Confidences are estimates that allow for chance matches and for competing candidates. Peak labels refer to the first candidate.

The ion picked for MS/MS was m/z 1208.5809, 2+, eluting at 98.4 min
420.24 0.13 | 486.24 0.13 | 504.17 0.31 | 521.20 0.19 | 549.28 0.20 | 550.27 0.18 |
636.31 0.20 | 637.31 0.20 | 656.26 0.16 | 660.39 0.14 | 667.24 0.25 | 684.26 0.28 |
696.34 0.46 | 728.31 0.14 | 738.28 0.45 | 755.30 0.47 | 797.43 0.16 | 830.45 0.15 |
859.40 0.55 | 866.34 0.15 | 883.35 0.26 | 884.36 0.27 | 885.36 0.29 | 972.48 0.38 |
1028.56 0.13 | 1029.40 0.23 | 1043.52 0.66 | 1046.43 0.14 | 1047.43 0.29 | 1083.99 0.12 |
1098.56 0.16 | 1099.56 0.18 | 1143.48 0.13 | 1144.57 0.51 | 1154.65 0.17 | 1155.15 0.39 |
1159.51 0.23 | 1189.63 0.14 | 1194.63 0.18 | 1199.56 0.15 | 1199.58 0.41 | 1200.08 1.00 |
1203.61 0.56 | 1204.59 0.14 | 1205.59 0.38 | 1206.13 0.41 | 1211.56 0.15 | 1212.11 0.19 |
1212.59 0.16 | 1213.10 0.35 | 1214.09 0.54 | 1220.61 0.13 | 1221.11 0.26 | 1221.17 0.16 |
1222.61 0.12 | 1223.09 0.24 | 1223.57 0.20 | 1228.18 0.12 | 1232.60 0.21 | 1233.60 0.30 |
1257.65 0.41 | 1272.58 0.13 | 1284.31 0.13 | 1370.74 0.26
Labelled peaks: y5 at 696.34 | y6 +Y at 859.40 | y7 +L at 972.48 | y8 +A at 1043.52 | y9 +T at 1144.57 | y10 +L at 1257.65 | y11 +L at 1370.74 | b4 at 521.20 | b5 +Y at 684.26 | b6 +A at 755.30 | b7 +Q at 883.35 | b8 +Y at 1046.43 | b9 +L at 1159.51 | b10 +L at 1272.58 | b4-NH3 at 504.17 | b5-NH3 at 667.24 | b6-NH3 at 738.28 | b7-NH3 at 866.34 | b8-NH3 at 1029.40 | a5 at 656.26 | p-H2O++ at 1199.58 | p-NH3++ at 1200.08 | b7 13C at 884.36 | b7 13C2 at 885.36
Assignment: QNYDYAQYLLTALYFESWK - very strong
Theoretical neutral mass: 2415.1423 Da
Precursor mass error: +2.0 ppm
Matched intensity: 50%
Backbone bonds with an ion: 11 of 18
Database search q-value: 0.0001
Precursor neutral mass: 2415.147 Da
Stretches of unproven order: Q1-D4, F15-K19

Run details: Organism: Adineta vaga. Recorded for this sample: material: whole animal soluble protein extract. Peptides were produced with trypsin as the protease. The experiment used timsTOF Pro as its mass spectrometer.